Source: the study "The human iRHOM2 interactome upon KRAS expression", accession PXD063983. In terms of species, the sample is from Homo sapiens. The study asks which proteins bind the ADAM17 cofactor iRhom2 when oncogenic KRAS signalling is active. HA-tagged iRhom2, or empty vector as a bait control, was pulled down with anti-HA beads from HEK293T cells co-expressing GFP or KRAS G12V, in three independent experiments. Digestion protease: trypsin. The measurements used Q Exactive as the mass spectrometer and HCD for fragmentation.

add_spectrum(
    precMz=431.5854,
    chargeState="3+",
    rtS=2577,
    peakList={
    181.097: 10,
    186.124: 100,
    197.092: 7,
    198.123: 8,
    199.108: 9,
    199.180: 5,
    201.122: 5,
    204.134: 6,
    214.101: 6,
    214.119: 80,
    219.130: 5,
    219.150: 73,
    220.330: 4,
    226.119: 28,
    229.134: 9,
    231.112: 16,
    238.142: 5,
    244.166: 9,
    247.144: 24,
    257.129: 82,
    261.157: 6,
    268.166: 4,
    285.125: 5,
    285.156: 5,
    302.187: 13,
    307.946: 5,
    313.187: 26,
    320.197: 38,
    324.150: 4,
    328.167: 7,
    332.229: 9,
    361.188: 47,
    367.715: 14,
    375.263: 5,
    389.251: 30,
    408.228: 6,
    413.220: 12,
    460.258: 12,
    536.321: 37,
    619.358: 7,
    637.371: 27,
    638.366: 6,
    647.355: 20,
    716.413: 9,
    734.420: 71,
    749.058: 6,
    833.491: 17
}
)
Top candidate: FVNVVPTFGKK(cam)
Confidence in the match: 0.45
Not ruled out: FVNVVPTFGK(cam)K, 0.30; something else, 0.25
Observed mass: 1291.734 Da
What each peak is, assuming the first: 186.12 is y1-H2O; 214.12 is internal-VN; 219.15 is a2; 734.42 is y6; 361.19 is b3; 536.32 is y4; 389.25 is y3; 637.37 is y5; 313.19 is internal-VNV; 247.14 is b2; 833.49 is y7; 367.72 is y6²⁺; 460.26 is b4; 181.10 is internal-PT-H2O; 199.11 is internal-PT; 229.13 is b2-H2O; 716.41 is y6-H2O; 332.23 is y2; 619.36 is y5-H2O; 638.37 is b6-H2O; 204.13 is y1